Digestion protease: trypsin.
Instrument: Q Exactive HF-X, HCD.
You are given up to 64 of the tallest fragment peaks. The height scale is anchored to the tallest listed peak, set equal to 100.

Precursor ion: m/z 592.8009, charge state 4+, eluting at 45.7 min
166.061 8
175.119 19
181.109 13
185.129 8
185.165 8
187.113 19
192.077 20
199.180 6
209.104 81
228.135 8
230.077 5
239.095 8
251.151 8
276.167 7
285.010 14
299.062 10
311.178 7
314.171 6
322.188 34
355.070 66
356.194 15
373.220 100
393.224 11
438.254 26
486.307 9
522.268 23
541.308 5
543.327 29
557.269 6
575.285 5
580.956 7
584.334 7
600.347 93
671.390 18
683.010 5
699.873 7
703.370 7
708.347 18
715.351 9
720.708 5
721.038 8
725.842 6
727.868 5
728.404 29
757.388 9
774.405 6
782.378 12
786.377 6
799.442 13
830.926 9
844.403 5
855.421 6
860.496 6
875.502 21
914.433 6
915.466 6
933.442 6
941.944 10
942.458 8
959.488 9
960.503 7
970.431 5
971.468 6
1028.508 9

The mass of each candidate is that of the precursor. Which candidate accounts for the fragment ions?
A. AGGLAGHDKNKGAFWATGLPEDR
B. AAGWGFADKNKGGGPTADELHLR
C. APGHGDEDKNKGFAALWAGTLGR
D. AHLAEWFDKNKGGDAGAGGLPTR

Candidate D, AHLAEWFDKNKGGDAGAGGLPTR. The number of matched b and y ions is 2 for A, 1 for B, 2 for C and 25 for D.

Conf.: confident
Peak assignments:
y1 175.119
a2 181.109
int(LA) 185.129
y3²⁺ 187.113
b2 209.104
int(GGL) 228.135
int(GGD) 230.077
int(HL) 251.151
y2 276.167
int(LAE) 314.171
b3 322.188
y3-NH3 356.194
y3 373.220
b4 393.224
y4 486.307
b5 522.268
y5 543.327
y6 600.347
y7 671.390
y20³⁺ 683.010
y15²⁺ 699.873
b6 708.347
y21³⁺ 720.708
y21³⁺ isotope 721.038
b13²⁺ 727.868
y8 728.404
y16²⁺ 757.388
y9 799.442
y17²⁺ 830.926
b7 855.421
b19-NH3²⁺ 933.442
b19²⁺ 941.944
b8 970.431
y12 1028.508